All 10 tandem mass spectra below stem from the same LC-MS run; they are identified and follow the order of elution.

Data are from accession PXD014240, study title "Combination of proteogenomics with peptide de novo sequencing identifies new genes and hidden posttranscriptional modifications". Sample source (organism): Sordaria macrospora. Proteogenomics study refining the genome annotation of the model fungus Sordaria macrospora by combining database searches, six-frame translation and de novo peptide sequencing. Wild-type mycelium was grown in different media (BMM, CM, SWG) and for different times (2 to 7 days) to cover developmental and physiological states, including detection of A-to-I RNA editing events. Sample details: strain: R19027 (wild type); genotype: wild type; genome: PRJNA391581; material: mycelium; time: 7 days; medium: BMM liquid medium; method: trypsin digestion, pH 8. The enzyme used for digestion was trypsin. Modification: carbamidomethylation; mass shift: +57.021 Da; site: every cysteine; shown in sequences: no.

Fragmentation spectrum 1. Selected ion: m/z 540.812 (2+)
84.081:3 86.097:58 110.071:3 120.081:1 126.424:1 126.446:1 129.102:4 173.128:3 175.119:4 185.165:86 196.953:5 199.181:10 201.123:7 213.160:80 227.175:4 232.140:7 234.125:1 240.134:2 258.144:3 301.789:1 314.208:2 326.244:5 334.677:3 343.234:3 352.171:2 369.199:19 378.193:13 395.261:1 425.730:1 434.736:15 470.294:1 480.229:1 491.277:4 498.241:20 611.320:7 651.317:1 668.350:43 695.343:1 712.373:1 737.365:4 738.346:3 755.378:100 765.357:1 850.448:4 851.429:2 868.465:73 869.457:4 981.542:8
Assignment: VLLSGIEHGR (prob. 99%)
Bonds covered: 9 of 9 | Taxon: Sordaria macrospora
Ions assigned: 86.097 is Imm-L/I | 110.071 is Imm-H | 173.128 is internal-LS-CO | 175.119 is y1 | 185.165 is a2 | 199.181 is internal-LL-CO | 201.123 is internal-LS | 213.160 is b2 | 227.175 is internal-LL | 232.140 is y2 | 240.134 is internal-LSG-H2O | 258.144 is internal-LSG | 314.208 is internal-LLS | 326.244 is b3 | 334.677 is y6(2+) | 352.171 is y3-NH3 | 369.199 is y3 | 378.193 is y7(2+) | 395.261 is b4-H2O | 425.730 is y8-H2O(2+) | 434.736 is y8(2+) | 470.294 is b5 | 480.229 is y4-H2O | 491.277 is y9(2+) | 498.241 is y4 | 611.320 is y5 | 651.317 is y6-NH3 | 668.350 is y6 | 737.365 is y7-H2O | 738.346 is y7-NH3 | 755.378 is y7 | 850.448 is y8-H2O | 851.429 is y8-NH3 | 868.465 is y8 | 981.542 is y9

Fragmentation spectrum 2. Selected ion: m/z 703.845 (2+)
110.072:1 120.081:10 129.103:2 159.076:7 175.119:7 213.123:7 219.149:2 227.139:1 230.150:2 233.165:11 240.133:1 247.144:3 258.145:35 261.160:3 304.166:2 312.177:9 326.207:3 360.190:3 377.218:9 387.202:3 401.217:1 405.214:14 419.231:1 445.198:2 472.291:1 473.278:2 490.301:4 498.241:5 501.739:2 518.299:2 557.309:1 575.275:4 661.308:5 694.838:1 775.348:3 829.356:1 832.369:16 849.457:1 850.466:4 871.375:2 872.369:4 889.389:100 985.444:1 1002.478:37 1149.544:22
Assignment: TGVFIGGNYGEHR (prob. 99%)
Bonds covered: 10 of 12 | Taxon: Sordaria macrospora
Ions assigned: 110.072 is Imm-H | 120.081 is Imm-F | 159.076 is b2 | 175.119 is y1 | 219.149 is internal-VF-CO | 230.150 is a3 | 233.165 is internal-FI-CO | 240.133 is b3-H2O | 247.144 is internal-VF | 258.145 is b3 | 261.160 is internal-FI | 304.166 is internal-GVF | 312.177 is y2 | 377.218 is a4 | 387.202 is b4-H2O | 405.214 is b4 | 445.198 is y8(2+) | 490.301 is a5 | 498.241 is y4 | 501.739 is y9(2+) | 518.299 is b5 | 557.309 is b6-H2O | 575.275 is y10(2+) | 661.308 is y5 | 694.838 is precursor-H2O(2+) | 775.348 is y6 | 832.369 is y7 | 871.375 is y8-H2O | 872.369 is y8-NH3 | 889.389 is y8 | 985.444 is y9-NH3 | 1002.478 is y9 | 1149.544 is y10

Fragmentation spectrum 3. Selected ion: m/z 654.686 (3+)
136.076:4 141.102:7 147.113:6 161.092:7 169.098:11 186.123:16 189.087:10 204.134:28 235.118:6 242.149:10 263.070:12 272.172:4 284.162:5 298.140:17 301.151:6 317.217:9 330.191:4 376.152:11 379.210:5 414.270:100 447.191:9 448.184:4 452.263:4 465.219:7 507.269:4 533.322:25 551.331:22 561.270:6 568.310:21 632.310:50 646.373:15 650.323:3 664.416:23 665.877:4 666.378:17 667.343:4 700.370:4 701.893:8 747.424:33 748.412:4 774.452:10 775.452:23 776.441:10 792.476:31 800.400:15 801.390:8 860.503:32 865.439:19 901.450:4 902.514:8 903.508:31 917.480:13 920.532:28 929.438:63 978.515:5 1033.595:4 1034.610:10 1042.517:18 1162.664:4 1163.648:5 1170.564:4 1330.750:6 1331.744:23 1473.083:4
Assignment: GKDM(+15.99)LAPAELQQIHPLGK (prob. 99%)
Bonds covered: 15 of 17 | Taxon: Sordaria macrospora
Ions assigned: 147.113 is y1 | 169.098 is b2-NH3 | 186.123 is b2 | 204.134 is y2 | 235.118 is internal-HP | 242.149 is internal-LQ | 263.070 is internal-DM(+15.99) | 298.140 is internal-PAE | 301.151 is b3 | 317.217 is y3 | 376.152 is internal-DM(+15.99)L | 379.210 is internal-QIH | 414.270 is y4 | 447.191 is internal-DM(+15.99)LA | 448.184 is b4 | 452.263 is y8-NH3(2+) | 465.219 is b9(2+) | 507.269 is internal-QQIH | 551.331 is y5 | 561.270 is b5 | 568.310 is b6-CH4SO | 632.310 is b6 | 664.416 is y6 | 665.877 is y12(2+) | 667.343 is internal-PAELQQ | 775.452 is y7-NH3 | 792.476 is y7 | 800.400 is b8 | 865.439 is b9-CH4SO | 901.450 is a9 | 903.508 is y8-NH3 | 920.532 is y8 | 929.438 is b9 | 1042.517 is b10 | 1162.664 is y10 | 1170.564 is b11 | 1330.750 is y12

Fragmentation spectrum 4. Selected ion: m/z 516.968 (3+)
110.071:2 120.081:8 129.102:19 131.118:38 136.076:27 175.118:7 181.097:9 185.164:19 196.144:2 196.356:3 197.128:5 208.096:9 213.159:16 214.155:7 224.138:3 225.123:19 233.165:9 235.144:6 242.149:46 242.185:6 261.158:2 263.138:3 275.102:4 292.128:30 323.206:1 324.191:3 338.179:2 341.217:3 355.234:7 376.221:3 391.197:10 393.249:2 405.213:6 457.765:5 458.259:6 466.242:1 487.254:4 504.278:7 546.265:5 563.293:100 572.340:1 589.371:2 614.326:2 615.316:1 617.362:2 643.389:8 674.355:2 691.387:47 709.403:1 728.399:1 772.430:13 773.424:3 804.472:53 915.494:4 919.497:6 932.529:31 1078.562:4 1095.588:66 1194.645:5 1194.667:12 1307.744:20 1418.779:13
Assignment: LQLVYQLKPQYR (prob. 99%)
Bonds covered: 10 of 11 | Taxon: Sordaria macrospora
Ions assigned: 136.076 is Imm-Y | 175.118 is y1 | 185.164 is internal-LV-CO | 213.159 is internal-LV | 214.155 is a2 | 224.138 is b2-H2O | 225.123 is b2-NH3 | 235.144 is internal-VY-CO | 242.149 is b2 | 242.185 is internal-LK | 263.138 is internal-VY | 292.128 is internal-YQ | 338.179 is y2 | 341.217 is internal-QLV | 355.234 is b3 | 376.221 is internal-LVY | 391.197 is internal-VYQ | 405.213 is internal-YQL | 458.259 is y7-NH3(2+) | 466.242 is y3 | 504.278 is internal-QLVY | 546.265 is y4-NH3 | 563.293 is y4 | 589.371 is a5 | 617.362 is b5 | 674.355 is y5-NH3 | 691.387 is y5 | 728.399 is b6-NH3 | 804.472 is y6 | 915.494 is y7-NH3 | 932.529 is y7 | 1078.562 is y8-NH3 | 1095.588 is y8 | 1194.667 is y9 | 1307.744 is y10 | 1418.779 is y11-NH3

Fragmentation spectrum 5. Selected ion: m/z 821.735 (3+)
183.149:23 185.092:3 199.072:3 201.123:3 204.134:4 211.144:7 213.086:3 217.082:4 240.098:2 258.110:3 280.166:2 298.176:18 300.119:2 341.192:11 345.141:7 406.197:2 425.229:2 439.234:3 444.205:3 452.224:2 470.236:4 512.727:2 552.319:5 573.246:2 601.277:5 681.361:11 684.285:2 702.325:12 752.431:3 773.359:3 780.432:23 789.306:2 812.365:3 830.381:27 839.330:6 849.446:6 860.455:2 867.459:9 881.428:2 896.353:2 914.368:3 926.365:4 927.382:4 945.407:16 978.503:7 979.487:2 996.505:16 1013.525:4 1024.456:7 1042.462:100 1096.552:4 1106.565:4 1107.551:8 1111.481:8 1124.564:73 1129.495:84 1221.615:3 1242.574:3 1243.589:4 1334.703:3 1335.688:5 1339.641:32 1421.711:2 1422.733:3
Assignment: KFYLEVSEQPISPDGATMEHGK (prob. 99%)
Bonds covered: 18 of 21 | Taxon: Sordaria macrospora
Ions assigned: 183.149 is internal-PI-CO | 185.092 is internal-SP | 199.072 is internal-SE-H2O | 201.123 is internal-IS | 204.134 is y2 | 211.144 is internal-PI | 213.086 is internal-PD | 217.082 is internal-SE | 240.098 is internal-EQ-H2O | 258.110 is internal-EQ | 280.166 is internal-PIS-H2O | 298.176 is internal-PIS | 300.119 is internal-SPD | 341.192 is y3 | 345.141 is internal-SEQ | 406.197 is internal-YLE | 425.229 is b7-H2O(2+) | 439.234 is b3 | 452.224 is y4-H2O | 470.236 is y4 | 512.727 is y10-H2O(2+) | 552.319 is b4 | 601.277 is y5 | 681.361 is b5 | 702.325 is y6 | 752.431 is a6 | 773.359 is y7 | 780.432 is b6 | 812.365 is y8-H2O | 830.381 is y8 | 849.446 is b7-H2O | 867.459 is b7 | 881.428 is b16(2+) | 945.407 is y9 | 978.503 is b8-H2O | 979.487 is b8-NH3 | 996.505 is b8 | 1024.456 is y10-H2O | 1042.462 is y10 | 1106.565 is b9-H2O | 1107.551 is b9-NH3 | 1111.481 is y11-H2O | 1124.564 is b9 | 1129.495 is y11 | 1221.615 is b10 | 1242.574 is y12 | 1334.703 is b11 | 1339.641 is y13

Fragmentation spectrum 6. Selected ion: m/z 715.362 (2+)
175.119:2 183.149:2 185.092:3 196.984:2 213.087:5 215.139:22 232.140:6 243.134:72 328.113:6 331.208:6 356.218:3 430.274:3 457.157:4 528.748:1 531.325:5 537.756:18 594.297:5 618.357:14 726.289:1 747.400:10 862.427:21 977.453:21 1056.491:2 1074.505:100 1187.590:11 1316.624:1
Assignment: LELPDDESTVVGR (prob. 99%)
Bonds covered: 12 of 12 | Taxon: Sordaria macrospora
Ions assigned: 175.119 is y1 | 185.092 is internal-PD-CO | 213.087 is internal-PD | 215.139 is a2 | 232.140 is y2 | 243.134 is b2 | 328.113 is internal-PDD | 331.208 is y3 | 356.218 is b3 | 430.274 is y4 | 457.157 is internal-PDDE | 528.748 is y10-H2O(2+) | 531.325 is y5 | 537.756 is y10(2+) | 594.297 is y11(2+) | 618.357 is y6 | 747.400 is y7 | 862.427 is y8 | 977.453 is y9 | 1056.491 is y10-H2O | 1074.505 is y10 | 1187.590 is y11 | 1316.624 is y12

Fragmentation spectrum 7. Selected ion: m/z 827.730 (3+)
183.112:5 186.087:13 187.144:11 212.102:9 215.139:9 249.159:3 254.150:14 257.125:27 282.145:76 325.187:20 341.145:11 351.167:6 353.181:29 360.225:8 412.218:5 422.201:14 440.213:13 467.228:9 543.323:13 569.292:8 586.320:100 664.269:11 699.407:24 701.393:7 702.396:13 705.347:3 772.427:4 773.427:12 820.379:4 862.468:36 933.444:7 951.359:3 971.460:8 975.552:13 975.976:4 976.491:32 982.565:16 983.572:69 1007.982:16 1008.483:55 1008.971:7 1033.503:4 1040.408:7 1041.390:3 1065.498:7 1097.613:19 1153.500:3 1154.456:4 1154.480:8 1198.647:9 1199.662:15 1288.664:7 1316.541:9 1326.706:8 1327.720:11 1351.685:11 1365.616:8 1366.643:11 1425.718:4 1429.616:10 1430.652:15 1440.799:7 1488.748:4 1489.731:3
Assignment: (-17.03)-QVAANPDDQAHGM(+15.99)TAIYLPENVK (prob. 90%)
Bonds covered: 10 of 22 | Taxon: Sordaria macrospora
Ions assigned: 183.112 is a2 | 254.150 is a3 | 257.125 is internal-AAN | 282.145 is b3 | 325.187 is a4 | 341.145 is internal-PEN | 353.181 is b4 | 360.225 is y3 | 440.213 is internal-PENV | 467.228 is b5 | 569.292 is y5-NH3 | 586.320 is y5 | 664.269 is internal-PDDQAH | 699.407 is y6 | 862.468 is y7 | 975.552 is y8 | 1007.982 is y18(2+) | 1316.541 is b13-H2O | 1351.685 is y12 | 1488.748 is y13
Probable second peptide in the scan: TILGATNPLASAPGTIR/2 at m/z 826.97, with 215.139 is b2 | 543.323 is y5 | 701.393 is y7 | 772.427 is y8 | 982.565 is y10

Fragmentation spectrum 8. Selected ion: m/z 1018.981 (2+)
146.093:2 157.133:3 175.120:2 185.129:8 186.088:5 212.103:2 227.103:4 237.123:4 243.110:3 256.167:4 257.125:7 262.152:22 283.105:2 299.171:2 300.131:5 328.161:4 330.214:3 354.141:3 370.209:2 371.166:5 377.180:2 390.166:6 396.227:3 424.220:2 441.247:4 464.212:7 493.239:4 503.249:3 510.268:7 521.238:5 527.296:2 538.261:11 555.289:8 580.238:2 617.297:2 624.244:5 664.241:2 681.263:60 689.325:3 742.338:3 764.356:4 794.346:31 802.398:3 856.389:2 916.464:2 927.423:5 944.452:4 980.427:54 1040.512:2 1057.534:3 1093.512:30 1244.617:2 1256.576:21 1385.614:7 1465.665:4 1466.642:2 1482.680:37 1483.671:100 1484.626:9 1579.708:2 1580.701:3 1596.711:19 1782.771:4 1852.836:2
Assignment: LAAGQNPEYLWIGCSDSR (prob. 99%)
Bonds covered: 15 of 17 | Taxon: Sordaria macrospora
Ions assigned: 157.133 is a2 | 175.120 is y1 | 185.129 is b2 | 186.088 is internal-GQ | 212.103 is internal-NP | 227.103 is internal-PE | 243.110 is internal-QN | 256.167 is b3 | 257.125 is internal-AGQ | 262.152 is y2 | 300.131 is internal-GQN | 328.161 is internal-AAGQ | 371.166 is internal-AGQN | 377.180 is y3 | 390.166 is internal-PEY | 424.220 is b5-NH3 | 441.247 is b5 | 464.212 is y4 | 503.249 is internal-PEYL | 527.296 is a6 | 538.261 is b6-NH3 | 555.289 is b6 | 624.244 is y5 | 664.241 is y6-NH3 | 681.263 is y6 | 764.356 is b8-NH3 | 794.346 is y7 | 927.423 is b9-NH3 | 944.452 is b9 | 980.427 is y8 | 1040.512 is b10-NH3 | 1057.534 is b10 | 1093.512 is y9 | 1256.576 is y10 | 1385.614 is y11 | 1482.680 is y12 | 1596.711 is y13 | 1852.836 is y16

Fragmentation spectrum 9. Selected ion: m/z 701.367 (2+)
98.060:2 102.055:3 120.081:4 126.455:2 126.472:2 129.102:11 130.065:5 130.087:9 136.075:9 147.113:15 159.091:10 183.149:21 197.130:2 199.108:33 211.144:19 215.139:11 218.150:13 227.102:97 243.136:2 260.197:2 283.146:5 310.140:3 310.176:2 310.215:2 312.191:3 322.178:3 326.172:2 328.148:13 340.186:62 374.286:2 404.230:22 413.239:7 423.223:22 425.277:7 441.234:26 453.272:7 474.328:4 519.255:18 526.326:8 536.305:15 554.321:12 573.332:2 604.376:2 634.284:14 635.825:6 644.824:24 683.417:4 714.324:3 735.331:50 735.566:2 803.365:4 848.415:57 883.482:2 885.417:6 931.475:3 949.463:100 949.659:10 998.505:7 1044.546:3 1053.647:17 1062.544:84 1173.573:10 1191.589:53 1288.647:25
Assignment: IPELTLTDDWAK (prob. 99%)
Bonds covered: 11 of 11 | Taxon: Sordaria macrospora
Ions assigned: 102.055 is Imm-E | 129.102 is y1-H2O | 130.087 is y1-NH3 | 147.113 is y1 | 159.091 is Imm-W | 183.149 is a2 | 197.130 is internal-LT-H2O | 199.108 is internal-PE-CO | 211.144 is b2 | 215.139 is internal-LT | 218.150 is y2 | 227.102 is internal-PE | 243.136 is internal-EL | 312.191 is a3 | 322.178 is b3-H2O | 340.186 is b3 | 404.230 is y3 | 425.277 is a4 | 441.234 is internal-PELT | 453.272 is b4 | 519.255 is y4 | 526.326 is a5 | 536.305 is b5-H2O | 554.321 is b5 | 634.284 is y5 | 635.825 is y11-H2O(2+) | 644.824 is y11(2+) | 735.331 is y6 | 848.415 is y7 | 883.482 is b8 | 949.463 is y8 | 998.505 is b9 | 1044.546 is y9-H2O | 1062.544 is y9 | 1173.573 is y10-H2O | 1191.589 is y10 | 1288.647 is y11

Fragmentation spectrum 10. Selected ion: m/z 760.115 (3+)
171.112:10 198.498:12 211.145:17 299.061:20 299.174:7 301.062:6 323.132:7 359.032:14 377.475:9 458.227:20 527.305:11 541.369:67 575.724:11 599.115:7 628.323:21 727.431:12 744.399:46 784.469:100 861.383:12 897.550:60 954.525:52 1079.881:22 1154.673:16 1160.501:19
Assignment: VAGQAAVFPIVAGSILGWPLLAK (prob. 90%)
Bonds covered: 7 of 22 | Taxon: Sordaria macrospora
Ions assigned: 171.112 is b2 | 211.145 is internal-PI | 541.369 is y5 | 744.399 is b8 | 784.469 is y7 | 897.550 is y8 | 954.525 is b10 | 1154.673 is y11